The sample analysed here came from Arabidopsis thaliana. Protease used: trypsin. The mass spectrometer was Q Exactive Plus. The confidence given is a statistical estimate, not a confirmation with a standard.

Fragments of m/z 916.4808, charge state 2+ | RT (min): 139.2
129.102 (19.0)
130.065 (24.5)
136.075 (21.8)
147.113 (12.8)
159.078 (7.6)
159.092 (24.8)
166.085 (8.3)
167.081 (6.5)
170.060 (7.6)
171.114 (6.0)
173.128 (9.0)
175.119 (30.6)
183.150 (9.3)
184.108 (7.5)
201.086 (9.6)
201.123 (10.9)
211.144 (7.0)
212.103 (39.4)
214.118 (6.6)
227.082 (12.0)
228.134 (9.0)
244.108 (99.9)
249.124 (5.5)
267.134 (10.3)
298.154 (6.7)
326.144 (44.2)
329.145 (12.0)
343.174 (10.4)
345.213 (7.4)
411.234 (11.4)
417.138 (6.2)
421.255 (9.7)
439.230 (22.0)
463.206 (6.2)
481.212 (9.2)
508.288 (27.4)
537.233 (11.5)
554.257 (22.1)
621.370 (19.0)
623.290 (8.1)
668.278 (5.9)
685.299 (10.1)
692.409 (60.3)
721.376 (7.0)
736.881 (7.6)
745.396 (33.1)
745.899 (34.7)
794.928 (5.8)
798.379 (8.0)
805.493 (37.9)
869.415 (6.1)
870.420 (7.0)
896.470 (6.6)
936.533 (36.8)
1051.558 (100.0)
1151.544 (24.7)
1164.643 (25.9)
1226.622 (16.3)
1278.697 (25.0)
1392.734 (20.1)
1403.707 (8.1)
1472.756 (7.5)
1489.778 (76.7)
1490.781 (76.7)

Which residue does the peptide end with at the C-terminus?
Arginine, written R.

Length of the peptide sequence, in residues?
Residue count: 16.

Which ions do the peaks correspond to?
175.119 y1; 421.255 y3; 508.288 y4; 621.370 y5; 692.409 y6; 805.493 y7; 936.533 y8; 1051.558 y9; 1164.643 y10; 1278.697 y11; 1392.734 y12; 1489.778 y13; 745.396 y13++; 794.928 y14++; 244.108 b2; 343.174 b3; 1472.756 y13-NH3; 736.881 y13-NH3++; 173.128 internal LS-CO; 184.108 internal PN-CO; 201.123 internal LS; 212.103 internal PN; 228.134 internal NI; 326.144 internal PNN; 439.230 internal PNNI; 554.257 internal PNNID; 685.299 internal PNNIDM; 159.092 imm W; 745.899 y13++ isotope; 1490.781 y13 isotope

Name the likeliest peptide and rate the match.
WGVPNNIDMIALSFVR
How sure: 0.99
Next best: none

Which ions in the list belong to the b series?
b2 and b3.

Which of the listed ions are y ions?
y1, y3, y4, y5, y6, y7, y8, y9, y10, y11, y12, y13 and y14.

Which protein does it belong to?
Pyruvate kinase (At5g63680, Q0WN17), residues 201 to 216 (not unique: other genes encoding it, 1).